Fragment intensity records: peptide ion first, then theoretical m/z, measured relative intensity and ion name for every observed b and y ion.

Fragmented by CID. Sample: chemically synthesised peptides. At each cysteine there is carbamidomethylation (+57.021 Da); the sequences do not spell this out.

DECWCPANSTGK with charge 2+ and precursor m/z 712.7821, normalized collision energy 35
204.134	1	y(2)
245.077	2	b(2)
289.151	1	y(6)++
305.182	3	y(3)
337.677	1	y(7)++
392.214	10	y(4)
405.107	25	b(3)
417.692	1	y(8)++
506.257	8	y(5)
510.732	1	y(9)++
577.294	6	y(6)
590.747	78	y(10)++
591.187	61	b(4)
674.347	100	y(7)
751.217	38	b(5)
834.377	64	y(8)
848.270	1	b(6)
919.307	7	b(7)
1020.457	31	y(9)
1033.350	8	b(8)
1120.382	4	b(9)
1180.487	6	y(10)
1221.430	4	b(10)
1278.451	1	b(11)

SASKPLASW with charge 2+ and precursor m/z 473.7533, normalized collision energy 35
159.076	26	b(2)
205.097	45	y(1)
236.132	1	b(5)++
246.108	5	b(3)
292.129	61	y(2)
328.192	1	b(7)++
351.203	1	y(6)++
363.166	8	y(3)
371.708	2	b(8)++
374.203	6	b(4)
394.719	4	y(7)++
430.237	3	y(8)++
476.250	1	y(4)
573.303	24	y(5)
584.340	11	b(6)
655.377	68	b(7)
701.398	8	y(6)
742.409	71	b(8)
788.430	100	y(7)
859.467	1	y(8)

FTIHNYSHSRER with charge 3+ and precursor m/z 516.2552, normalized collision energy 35
152.584	1	y(2)++
175.119	3	y(1)
249.123	6	b(2)
250.137	1	b(4)++
274.151	1	y(4)++
304.162	1	y(2)
307.158	1	b(5)++
342.680	1	y(5)++
362.207	1	b(3)
386.196	4	y(6)++
432.206	1	b(7)++
460.263	1	y(3)
467.728	31	y(7)++
499.266	6	b(4)
500.735	2	b(8)++
524.750	21	y(8)++
544.251	1	b(9)++
547.295	1	y(4)
593.279	100	y(9)++
613.309	2	b(5)
622.302	1	b(10)++
649.821	83	y(10)++
684.354	1	y(5)
686.823	8	b(11)++
700.345	19	y(11)++
771.386	1	y(6)
776.373	1	b(6)
863.405	1	b(7)
934.449	1	y(7)
1000.464	1	b(8)
1048.492	1	y(8)
1087.496	1	b(9)
1243.597	1	b(10)

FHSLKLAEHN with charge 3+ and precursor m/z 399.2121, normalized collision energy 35
133.061	8	y(1)
143.071	1	b(2)++
200.085	1	y(3)++
235.603	3	y(4)++
243.129	4	b(4)++
270.120	8	y(2)
285.135	50	b(2)
292.145	22	y(5)++
307.176	8	b(5)++
356.193	14	y(6)++
363.719	30	b(6)++
399.162	1	y(3)
399.237	1	b(7)++
412.735	10	y(7)++
456.251	100	y(8)++
463.758	2	b(8)++
470.199	39	y(4)
485.251	9	b(4)
524.780	32	y(9)++
532.288	25	b(9)++
583.283	18	y(5)
613.346	15	b(5)
711.378	3	y(6)
726.430	2	b(6)
797.467	1	b(7)
824.462	1	y(7)
911.495	1	y(8)
926.509	1	b(8)

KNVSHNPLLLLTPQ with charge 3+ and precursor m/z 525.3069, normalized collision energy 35
147.076	1	y(1)
215.126	1	b(4)++
243.145	1	b(2)
244.129	41	y(2)
283.656	1	b(5)++
340.677	7	b(6)++
342.214	1	b(3)
345.177	5	y(3)
429.246	2	b(4)
445.746	5	b(8)++
458.261	3	y(4)
502.288	8	b(9)++
558.830	8	b(10)++
566.305	2	b(5)
571.345	2	y(5)
573.338	1	y(10)++
615.372	21	b(11)++
616.854	2	y(11)++
665.896	94	b(12)++
666.388	100	y(12)++
680.347	2	b(6)
684.429	1	y(6)
714.422	19	b(13)++
723.409	1	y(13)++
777.400	1	b(7)
797.513	1	y(7)
890.484	1	b(8)
894.566	1	y(8)
1003.568	1	b(9)
1116.652	1	b(10)
1229.736	1	b(11)
1232.700	1	y(11)

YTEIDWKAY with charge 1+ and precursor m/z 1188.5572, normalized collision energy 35
381.213	5	y(3)
394.161	2	b(3)
507.245	3	b(4)
567.293	18	y(4)
622.272	10	b(5)
682.320	6	y(5)
795.404	5	y(6)
808.351	31	b(6)
924.446	3	y(7)
936.446	14	b(7)
1007.483	100	b(8)
1025.494	2	y(8)

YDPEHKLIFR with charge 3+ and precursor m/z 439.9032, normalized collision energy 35
175.119	4	y(1)
218.139	1	y(3)++
274.681	2	y(4)++
279.098	100	b(2)
322.187	11	y(2)
338.729	8	y(5)++
376.150	1	b(3)
385.677	5	b(6)++
407.258	38	y(6)++
435.271	8	y(3)
442.219	1	b(7)++
471.780	4	y(7)++
498.761	4	b(8)++
505.193	3	b(4)
520.306	6	y(8)++
548.355	17	y(4)
572.295	1	b(9)++
577.819	39	y(9)++
642.252	3	b(5)
676.450	4	y(5)
770.347	1	b(6)
813.509	5	y(6)
883.431	1	b(7)
942.552	1	y(7)

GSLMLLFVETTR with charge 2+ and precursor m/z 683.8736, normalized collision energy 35
258.145	3	b(3)
276.167	16	y(2)
377.214	39	y(3)
389.185	10	b(4)
433.243	6	y(7)++
502.269	27	b(5)
506.257	66	y(4)
555.305	23	y(9)++
605.325	84	y(5)
611.847	29	y(10)++
615.353	49	b(6)
655.363	76	y(11)++
752.394	100	y(6)
762.422	34	b(7)
861.490	43	b(8)
865.478	51	y(7)
978.562	22	y(8)
990.533	32	b(9)
1091.581	20	b(10)
1109.602	7	y(9)
1192.628	19	b(11)
1222.686	2	y(10)

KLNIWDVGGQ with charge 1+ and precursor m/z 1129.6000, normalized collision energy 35
356.229	1	b(3)
360.188	1	y(4)
469.313	7	b(4)
475.215	1	y(5)
655.393	24	b(5)
661.294	8	y(6)
770.420	71	b(6)
774.378	3	y(7)
869.488	100	b(7)
888.421	3	y(8)
926.509	27	b(8)
983.531	48	b(9)
1001.505	8	y(9)

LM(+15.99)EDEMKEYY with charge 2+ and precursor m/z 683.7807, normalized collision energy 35
261.127	18	b(2)
345.145	29	y(2)
367.165	1	y(5)++
390.169	10	b(3)
447.191	1	b(7)++
474.187	6	y(3)
489.200	1	y(7)++
505.196	13	b(4)
511.712	18	b(8)++
593.244	100	b(9)++
602.282	31	y(4)
627.239	11	y(9)++
634.239	18	b(5)
733.323	23	y(5)
765.279	27	b(6)
862.365	16	y(6)
893.374	17	b(7)
977.392	20	y(7)
1022.417	59	b(8)
1106.435	64	y(8)
1185.480	65	b(9)
1253.470	2	y(9)

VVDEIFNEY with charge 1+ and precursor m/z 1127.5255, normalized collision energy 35
314.171	1	b(3)
425.167	3	y(3)
443.214	6	b(4)
556.298	16	b(5)
572.235	11	y(4)
685.319	12	y(5)
703.366	17	b(6)
814.362	4	y(6)
817.409	16	b(7)
929.389	69	y(7)
946.452	100	b(8)
1028.457	1	y(8)

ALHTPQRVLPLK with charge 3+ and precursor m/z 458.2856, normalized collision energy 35
147.113	5	y(1)
185.128	7	b(2)
212.121	1	b(4)++
235.670	1	y(4)++
260.197	1	y(2)
260.648	1	b(5)++
285.205	1	y(5)++
322.187	14	b(3)
324.677	1	b(6)++
357.250	6	y(3)
363.255	1	y(6)++
402.727	3	b(7)++
423.235	7	b(4)
427.285	1	y(7)++
452.262	86	b(8)++
470.334	1	y(4)
475.811	28	y(8)++
508.804	19	b(9)++
520.288	1	b(5)
526.335	70	y(9)++
557.330	16	b(10)++
569.402	2	y(5)
594.864	100	y(10)++
613.872	18	b(11)++
648.346	1	b(6)
651.406	1	y(11)++
725.503	1	y(6)
804.448	4	b(7)
903.516	1	b(8)
950.615	3	y(8)
1016.600	2	b(9)
1051.662	1	y(9)

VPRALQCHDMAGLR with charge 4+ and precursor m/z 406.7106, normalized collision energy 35
144.605	1	y(2)++
173.116	7	y(3)++
175.119	11	y(1)
177.118	1	b(3)++
197.128	4	b(2)
208.634	3	y(4)++
267.134	2	y(7)+++
269.179	10	b(5)++
274.155	6	y(5)++
288.203	8	y(2)
320.478	3	y(8)+++
321.504	7	b(8)+++
331.668	7	y(6)++
333.208	18	b(6)++
345.224	56	y(3)
353.230	6	b(3)
359.847	100	b(9)+++
363.164	17	y(9)+++
400.198	31	y(7)++
400.859	36	y(10)+++
413.224	3	b(7)++
416.262	50	y(4)
424.267	7	b(4)
424.538	7	y(11)+++
427.206	13	b(11)+++
446.213	5	b(12)+++
476.571	35	y(12)+++
480.213	72	y(8)++
481.753	17	b(8)++
537.351	11	b(5)
539.267	75	b(9)++
544.242	31	y(9)++
547.302	19	y(5)
600.784	3	y(10)++
604.787	33	b(10)++
636.303	1	y(11)++
640.305	7	b(11)++
662.329	9	y(6)
665.409	4	b(6)
668.816	2	b(12)++
714.353	3	y(12)++
725.358	1	b(13)++
762.880	1	y(13)++
799.388	1	y(7)
825.440	1	b(7)
959.419	1	y(8)
1077.526	1	b(9)

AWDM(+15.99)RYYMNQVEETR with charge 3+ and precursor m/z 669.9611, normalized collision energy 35
258.124	12	b(2)
267.630	1	y(4)++
276.167	13	y(2)
317.164	3	y(5)++
338.647	1	b(5)++
373.151	7	b(3)
381.193	1	y(6)++
405.209	16	y(3)
438.215	10	y(7)++
501.711	8	b(7)++
503.735	7	y(8)++
520.186	4	b(4)
534.252	100	y(4)
567.231	14	b(8)++
585.266	6	y(9)++
624.252	16	b(9)++
633.320	80	y(5)
676.287	4	b(5)
688.282	54	b(10)++
737.816	81	b(11)++
761.379	16	y(6)
802.337	14	b(12)++
818.366	14	y(12)++
839.350	6	b(6)
866.858	8	b(13)++
875.422	87	y(7)
875.880	87	y(13)++
917.382	4	b(14)++
1002.414	7	b(7)
1006.462	9	y(8)
1133.454	13	b(8)
1169.526	1	y(9)
1247.497	3	b(9)
1332.589	1	y(10)
1375.556	1	b(10)